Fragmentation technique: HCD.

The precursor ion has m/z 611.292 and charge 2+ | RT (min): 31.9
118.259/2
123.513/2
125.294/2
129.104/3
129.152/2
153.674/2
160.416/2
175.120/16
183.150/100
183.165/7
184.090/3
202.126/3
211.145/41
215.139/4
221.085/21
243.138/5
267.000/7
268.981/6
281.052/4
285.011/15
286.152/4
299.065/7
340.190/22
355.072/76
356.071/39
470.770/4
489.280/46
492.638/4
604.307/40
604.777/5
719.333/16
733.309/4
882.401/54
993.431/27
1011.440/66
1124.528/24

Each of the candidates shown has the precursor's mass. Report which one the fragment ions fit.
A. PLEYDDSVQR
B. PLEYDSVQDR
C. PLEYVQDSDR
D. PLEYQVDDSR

Which one? A, PLEYDDSVQR. Matched fragment ions of the b and y series: 10 for A, 8 for B, 7 for C and 7 for D.

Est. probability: 0.99
Peak annotations: y1+ 175.120, y4+ 489.280, y5+ 604.307, y6+ 719.333, y7+ 882.401, y8+ 1011.440, y9+ 1124.528, b2+ 211.145, b3+ 340.190, b6+ 733.309, y2-NH3+ 286.152, y8-H2O+ 993.431, a2+ 183.150, internal LE-CO 215.139, internal LE 243.138